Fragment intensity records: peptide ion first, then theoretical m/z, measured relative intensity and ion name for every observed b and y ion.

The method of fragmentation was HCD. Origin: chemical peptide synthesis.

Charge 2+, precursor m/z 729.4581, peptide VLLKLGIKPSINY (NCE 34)
peak 182.081 I=0.410 <y1+>
peak 213.160 I=1.000 <b2+>
peak 296.124 I=0.200 <y2+>
peak 326.244 I=0.150 <b3+>
peak 409.208 I=0.040 <y3+>
peak 454.339 I=0.060 <b4+>
peak 496.240 I=0.020 <y4+>
peak 566.840 I=0.100 <y10++>
peak 567.423 I=0.230 <b5+>
peak 593.293 I=0.580 <y5+>
peak 623.382 I=0.050 <y11++>
peak 624.444 I=0.120 <b6+>
peak 638.921 I=0.020 <b12++>
peak 679.924 I=0.020 <y12++>
peak 721.388 I=0.240 <y6+>
peak 737.528 I=0.120 <b7+>
peak 834.472 I=0.040 <y7+>
peak 865.623 I=0.050 <b8+>
peak 891.493 I=0.310 <y8+>
peak 1004.578 I=0.320 <y9+>
peak 1049.708 I=0.030 <b10+>
peak 1132.672 I=0.180 <y10+>
peak 1162.792 I=0.040 <b11+>
peak 1245.757 I=0.090 <y11+>

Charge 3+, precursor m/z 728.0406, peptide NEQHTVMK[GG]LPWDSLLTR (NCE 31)
peak 175.119 I=0.030 <y1+>
peak 244.093 I=0.030 <b2+>
peak 389.251 I=0.030 <y3+>
peak 494.267 I=0.550 <y8++>
peak 541.756 I=0.160 <b8++>
peak 550.809 I=0.030 <y9++>
peak 589.367 I=0.120 <y5+>
peak 598.298 I=0.100 <b9++>
peak 610.258 I=0.080 <b5+>
peak 646.824 I=0.040 <b10++>
peak 704.394 I=0.210 <y6+>
peak 709.326 I=0.100 <b6+>
peak 840.367 I=0.180 <b7+>
peak 890.473 I=0.150 <y7+>
peak 905.985 I=0.030 <y14++>
peak 987.526 I=1.000 <y8+>
peak 1082.505 I=0.090 <b8+>
peak 1100.610 I=0.050 <y9+>
peak 1195.589 I=0.140 <b9+>

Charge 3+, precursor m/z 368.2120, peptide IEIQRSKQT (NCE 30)
peak 120.066 I=0.722 <y1+>
peak 243.134 I=0.528 <b2+>
peak 248.124 I=0.306 <y2+>
peak 356.218 I=0.056 <b3+>
peak 374.209 I=0.292 <y6++>
peak 430.751 I=1.000 <y7++>
peak 495.272 I=0.861 <y8++>
peak 619.352 I=0.403 <y5+>
peak 747.411 I=0.889 <y6+>

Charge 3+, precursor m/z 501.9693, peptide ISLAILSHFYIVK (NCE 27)
peak 147.113 I=0.090 <y1+>
peak 201.123 I=0.280 <b2+>
peak 246.181 I=0.080 <y2+>
peak 314.207 I=0.020 <b3+>
peak 359.265 I=0.020 <y3+>
peak 385.245 I=0.090 <b4+>
peak 403.732 I=0.020 <y6++>
peak 447.248 I=0.040 <y7++>
peak 498.329 I=0.030 <b5+>
peak 503.790 I=0.110 <y8++>
peak 522.329 I=0.040 <y4+>
peak 560.332 I=0.230 <y9++>
peak 595.850 I=0.390 <y10++>
peak 652.392 I=0.580 <y11++>
peak 669.397 I=0.060 <y5+>
peak 695.908 I=1.000 <y12++>
peak 806.456 I=0.090 <y6+>
peak 893.488 I=0.250 <y7+>
peak 1006.572 I=0.190 <y8+>
peak 1119.656 I=0.050 <y9+>
peak 1145.635 I=0.050 <b10+>
peak 1190.693 I=0.040 <y10+>

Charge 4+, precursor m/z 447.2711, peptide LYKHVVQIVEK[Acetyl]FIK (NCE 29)
peak 147.113 I=0.280 <y1+>
peak 204.136 I=0.020 <y3++>
peak 260.197 I=0.190 <y2+>
peak 277.155 I=0.080 <b2+>
peak 370.726 I=0.040 <b6++>
peak 407.265 I=0.330 <y3+>
peak 434.756 I=0.620 <b7++>
peak 491.298 I=0.590 <b8++>
peak 540.832 I=0.040 <b9++>
peak 577.371 I=0.360 <y4+>
peak 605.353 I=0.070 <b10++>
peak 641.377 I=0.080 <b5+>
peak 690.406 I=0.070 <b11++>
peak 691.414 I=0.030 <y11++>
peak 706.413 I=1.000 <y5+>
peak 740.445 I=0.120 <b6+>
peak 805.482 I=0.090 <y6+>
peak 868.504 I=0.240 <b7+>
peak 981.588 I=0.040 <b8+>

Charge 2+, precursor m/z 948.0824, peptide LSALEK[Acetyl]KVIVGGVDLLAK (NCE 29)
peak 147.113 I=0.330 <y1+>
peak 201.123 I=0.060 <b2+>
peak 218.150 I=0.640 <y2+>
peak 272.160 I=0.330 <b3+>
peak 331.234 I=0.350 <y3+>
peak 385.245 I=0.080 <b4+>
peak 444.318 I=0.480 <y4+>
peak 514.287 I=0.220 <b5+>
peak 559.345 I=0.210 <y5+>
peak 684.393 I=0.370 <b6+>
peak 691.443 I=0.200 <y13++>
peak 715.435 I=0.190 <y7+>
peak 726.427 I=0.550 <b14++>
peak 772.456 I=1.000 <y8+>
peak 782.969 I=0.070 <b15++>
peak 812.488 I=0.490 <b7+>
peak 848.024 I=0.080 <y16++>
peak 871.525 I=0.700 <y9+>
peak 911.556 I=0.800 <b8+>
peak 984.609 I=0.960 <y10+>
peak 1024.640 I=0.550 <b9+>
peak 1083.677 I=1.000 <y11+>
peak 1123.708 I=0.560 <b10+>
peak 1211.772 I=0.560 <y12+>
peak 1381.878 I=0.240 <y13+>
peak 1451.847 I=0.090 <b14+>
peak 1510.920 I=0.190 <y14+>

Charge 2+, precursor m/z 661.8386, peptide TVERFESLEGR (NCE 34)
peak 175.119 I=0.380 <y1+>
peak 201.123 I=0.460 <b2+>
peak 232.140 I=1.000 <y2+>
peak 361.183 I=0.120 <y3+>
peak 474.267 I=0.050 <y4+>
peak 486.267 I=0.160 <b4+>
peak 497.259 I=0.510 <y8++>
peak 561.299 I=0.370 <y5+>
peak 561.781 I=0.050 <y9++>
peak 690.342 I=0.210 <y6+>
peak 762.378 I=0.250 <b6+>
peak 837.410 I=0.450 <y7+>
peak 849.410 I=0.230 <b7+>
peak 962.494 I=0.190 <b8+>
peak 1091.537 I=0.530 <b9+>
peak 1148.558 I=0.110 <b10+>

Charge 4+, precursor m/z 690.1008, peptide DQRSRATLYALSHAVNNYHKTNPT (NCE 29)
peak 120.066 I=0.184 <y1+>
peak 217.118 I=1.000 <y2+>
peak 331.161 I=0.061 <y3+>
peak 500.595 I=0.367 <b13+++>
peak 524.274 I=0.449 <b14+++>
peak 557.297 I=0.184 <b15+++>
peak 560.304 I=0.082 <y5+>
peak 581.802 I=0.347 <b10++>
peak 595.311 I=0.224 <b16+++>
peak 633.326 I=0.224 <b17+++>
peak 638.344 I=0.163 <b11++>
peak 681.860 I=0.673 <b12++>
peak 687.680 I=0.122 <b18+++>
peak 697.363 I=0.102 <y6+>
peak 733.367 I=0.061 <b19+++>
peak 750.389 I=0.143 <b13++>
peak 776.065 I=0.143 <b20+++>
peak 785.908 I=0.143 <b14++>
peak 809.747 I=0.163 <b21+++>
peak 835.442 I=0.061 <b15++>
peak 847.762 I=0.306 <b22+++>
peak 974.469 I=0.061 <y8+>
peak 1088.512 I=0.163 <y9+>
peak 1099.546 I=0.061 <b19++>
peak 1162.596 I=0.143 <b10+>
peak 1163.594 I=0.082 <b20++>

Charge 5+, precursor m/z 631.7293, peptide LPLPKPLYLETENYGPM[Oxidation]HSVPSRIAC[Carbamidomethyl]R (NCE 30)
peak 175.119 I=0.090 <y1+>
peak 211.144 I=1.000 <b2+>
peak 323.718 I=0.030 <b6++>
peak 324.228 I=0.170 <b3+>
peak 394.877 I=0.020 <y10+++>
peak 406.187 I=0.030 <y3+>
peak 430.232 I=0.200 <y7++>
peak 461.792 I=0.130 <b8++>
peak 476.240 I=0.210 <y12+++>
peak 479.766 I=0.080 <y8++>
peak 495.247 I=0.380 <y13+++>
peak 518.334 I=0.070 <b9++>
peak 519.271 I=0.140 <y4+>
peak 523.282 I=0.230 <y9++>
peak 549.376 I=0.080 <b5+>
peak 549.601 I=0.250 <y14+++>
peak 582.855 I=0.020 <b10++>
peak 587.615 I=0.200 <y15+++>
peak 591.812 I=0.250 <y10++>
peak 630.630 I=0.180 <y16+++>
peak 646.429 I=0.030 <b6+>
peak 664.312 I=0.450 <y17+++>
peak 665.329 I=0.180 <y11++>
peak 707.326 I=0.270 <y18+++>
peak 713.856 I=0.430 <y12++>
peak 742.366 I=0.930 <y13++>
peak 745.021 I=0.120 <y19+++>
peak 759.513 I=0.100 <b7+>
peak 799.376 I=0.090 <y20+++>
peak 823.898 I=0.360 <y14++>
peak 869.421 I=0.390 <y22+++>
peak 880.920 I=0.330 <y15++>
peak 922.576 I=0.220 <b8+>
peak 944.470 I=0.050 <y24+++>
peak 945.441 I=0.190 <y16++>
peak 995.965 I=0.160 <y17++>
peak 1035.660 I=0.060 <b9+>
peak 1060.486 I=0.100 <y18++>
peak 1117.028 I=0.040 <y19++>
peak 1198.560 I=0.070 <y20++>